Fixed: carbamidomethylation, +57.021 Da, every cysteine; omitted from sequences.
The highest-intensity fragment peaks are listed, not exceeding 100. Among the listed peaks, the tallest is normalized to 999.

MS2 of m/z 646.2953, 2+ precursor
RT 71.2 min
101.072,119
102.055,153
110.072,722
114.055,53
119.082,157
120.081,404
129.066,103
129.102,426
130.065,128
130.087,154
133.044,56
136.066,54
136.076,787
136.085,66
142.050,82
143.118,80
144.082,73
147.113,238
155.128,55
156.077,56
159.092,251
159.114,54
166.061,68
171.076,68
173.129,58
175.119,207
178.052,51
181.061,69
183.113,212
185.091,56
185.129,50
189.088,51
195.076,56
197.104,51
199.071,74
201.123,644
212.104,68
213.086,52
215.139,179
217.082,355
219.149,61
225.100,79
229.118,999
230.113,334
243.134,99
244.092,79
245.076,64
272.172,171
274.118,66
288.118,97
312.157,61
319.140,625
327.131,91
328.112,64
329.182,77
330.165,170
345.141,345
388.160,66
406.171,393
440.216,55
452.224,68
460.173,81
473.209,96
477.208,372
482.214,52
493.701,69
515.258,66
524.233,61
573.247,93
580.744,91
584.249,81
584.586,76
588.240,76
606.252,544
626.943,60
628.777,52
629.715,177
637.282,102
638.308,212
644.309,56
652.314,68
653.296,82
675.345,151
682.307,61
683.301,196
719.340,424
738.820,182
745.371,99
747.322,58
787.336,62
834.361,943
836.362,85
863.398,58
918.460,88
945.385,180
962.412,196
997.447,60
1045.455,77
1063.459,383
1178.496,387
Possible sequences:
1) IDTQDIEASHY, probability 99%
Chemical formula: C55H82N14O22 | Theoretical neutral mass: 1290.5728 Da | Precursor mass error: +2.5 ppm | Bond coverage: 9 of 10 | Protein: Complement C5 (C5, P01031) | Measured neutral mass: 1290.576 Da | Residues the ladder does not order: H10-Y11
Interpreted peaks: 319.14 y2; 406.17 y3; 477.21 y4; 606.25 y5; 719.34 y6; 834.36 y7; 962.41 y8; 1063.46 y9; 1178.50 y10; 229.12 b2; 330.17 b3; 573.25 b5; 388.16 y3-H2O; 588.24 y5-H2O; 945.39 y8-NH3; 1045.46 y9-H2O; 580.74 y10-H2O++; 312.16 b3-H2O; 440.22 b4-H2O; 201.12 a2; 637.28 precursor-H2O++; 189.09 internal DT-CO; 197.10 internal SH-CO; 199.07 internal DT-H2O; 212.10 internal TQ-H2O; 215.14 internal IE-CO; 217.08 internal DT; 225.10 internal SH; 230.11 internal TQ; 243.13 internal IE; 244.09 internal QD; 288.12 internal EAS; 327.13 internal DTQ-H2O; 345.14 internal DTQ; 101.07 imm(Q); 102.06 imm(E); 110.07 imm(H); 136.08 imm(Y)

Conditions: This sample is of Homo sapiens origin. Sample conditions: material: formalin-fixed paraffin-embedded tumor tissue; clinical group: diffuse large B-cell lymphoma; mixed: patient tumor and super-SILAC cell line standard; extract: tryptic peptides, strong anion exchange fractionation. Fragmentation method: HCD.